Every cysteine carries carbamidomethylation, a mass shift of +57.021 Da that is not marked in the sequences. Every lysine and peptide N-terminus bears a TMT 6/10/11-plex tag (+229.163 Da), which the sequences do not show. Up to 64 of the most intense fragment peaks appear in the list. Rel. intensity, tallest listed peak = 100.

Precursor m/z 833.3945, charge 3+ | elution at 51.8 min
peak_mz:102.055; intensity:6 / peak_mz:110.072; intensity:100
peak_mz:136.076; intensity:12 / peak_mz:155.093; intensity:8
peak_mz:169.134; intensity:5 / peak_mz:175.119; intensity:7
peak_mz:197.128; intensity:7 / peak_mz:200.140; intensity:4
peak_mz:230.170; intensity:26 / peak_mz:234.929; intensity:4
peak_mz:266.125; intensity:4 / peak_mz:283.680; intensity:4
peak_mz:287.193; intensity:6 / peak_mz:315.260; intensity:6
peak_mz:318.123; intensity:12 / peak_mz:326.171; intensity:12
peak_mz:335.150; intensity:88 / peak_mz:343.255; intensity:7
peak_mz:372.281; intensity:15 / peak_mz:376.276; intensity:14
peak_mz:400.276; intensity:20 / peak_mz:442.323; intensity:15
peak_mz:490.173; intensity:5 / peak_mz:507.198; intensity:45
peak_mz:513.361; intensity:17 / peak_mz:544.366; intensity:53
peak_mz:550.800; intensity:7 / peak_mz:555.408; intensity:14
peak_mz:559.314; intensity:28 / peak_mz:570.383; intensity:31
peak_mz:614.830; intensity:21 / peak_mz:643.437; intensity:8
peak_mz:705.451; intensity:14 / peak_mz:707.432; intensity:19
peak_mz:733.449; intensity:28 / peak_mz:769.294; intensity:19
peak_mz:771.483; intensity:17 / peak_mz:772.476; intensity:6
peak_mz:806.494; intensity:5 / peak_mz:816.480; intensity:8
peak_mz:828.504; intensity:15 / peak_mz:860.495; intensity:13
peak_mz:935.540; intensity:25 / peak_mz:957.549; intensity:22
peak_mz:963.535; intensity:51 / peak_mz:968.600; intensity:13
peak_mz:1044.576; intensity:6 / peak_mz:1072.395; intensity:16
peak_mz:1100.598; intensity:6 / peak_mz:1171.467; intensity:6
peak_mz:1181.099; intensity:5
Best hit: GILGYTEHQVVSTDFN[+0.9840]GDCR
Conf.: 99%
Modifications: deamidation on N16
Theoretical neutral mass: 2497.1746 Da
Precursor mass error: -5.2 ppm
Explained intensity: 66%
Bond coverage: 14 of 19
Protein's organism: Danio rerio
Neutral mass: 2497.162 Da
Residues the ladder does not order: T6-E7, S12-D14, F15-N16, G17-D18
Ion assignments: 102.055 imm(E) | 110.072 imm(H) | 136.076 imm(Y) | 175.119 y1 | 230.170 tag ion | 266.125 internal HQ | 287.193 b1 | 318.123 y2-NH3 | 335.150 y2 | 372.281 a2 | 400.276 b2 | 490.173 y4-NH3 | 507.198 y4 | 513.361 b3 | 550.800 b8^2 | 570.383 b4 | 614.830 b9^2 | 705.451 a5 | 733.449 b5 | 769.294 y6 | 816.480 b6-H2O | 935.540 a7 | 963.535 b7 | 1072.395 y9 | 1100.598 b8 | 1171.467 y10

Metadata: The sample under study is from Danio rerio. Experimental condition: material: liver; time: 21 days exposure. Proteolytic enzyme: trypsin. Instrument of acquisition: Q Exactive.